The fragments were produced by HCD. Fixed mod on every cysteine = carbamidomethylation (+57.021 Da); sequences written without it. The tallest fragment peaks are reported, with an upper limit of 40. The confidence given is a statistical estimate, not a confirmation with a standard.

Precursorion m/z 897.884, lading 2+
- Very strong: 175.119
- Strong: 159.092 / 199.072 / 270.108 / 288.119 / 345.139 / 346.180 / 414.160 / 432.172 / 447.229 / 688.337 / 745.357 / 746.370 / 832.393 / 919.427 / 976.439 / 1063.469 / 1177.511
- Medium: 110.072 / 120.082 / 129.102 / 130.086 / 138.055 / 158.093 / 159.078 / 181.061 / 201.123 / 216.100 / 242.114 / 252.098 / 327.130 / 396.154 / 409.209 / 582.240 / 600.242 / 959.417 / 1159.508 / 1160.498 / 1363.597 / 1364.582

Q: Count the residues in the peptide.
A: It has 19 residues.

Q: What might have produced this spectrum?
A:
#1 [+42.0106]-SSAGSWNSGSSGPGSTGNR - confident

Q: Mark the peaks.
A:
175.119: y1
1063.469: y12
745.357: y8
1177.511: y13
976.439: y11
345.139: b4
832.393: y9
688.337: y7
414.160: b5-H2O
288.119: b3
270.108: b3-H2O
159.092: imm. W
432.172: b5
447.229: y4
346.180: y3
919.427: y10
199.072: b2-H2O
600.242: b6-H2O
216.100: int(SAG)
1160.498: y13-NH3
1363.597: y14
159.078: int(SA)
327.130: b4-H2O
1159.508: y13-H2O
158.093: y1-NH3
242.114: int(SGP)
959.417: y11-NH3

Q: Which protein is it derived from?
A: Fibrinogen alpha chain (FGA, P02671), residues 290 to 308.

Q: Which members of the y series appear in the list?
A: y1, y3, y4, y7, y8, y9, y10, y11, y12, y13 and y14.

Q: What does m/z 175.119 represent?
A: The peak at m/z 175.119 is the ion y1, which here means the last residue (R), charge 1+.

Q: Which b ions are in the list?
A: b3, b4 and b5.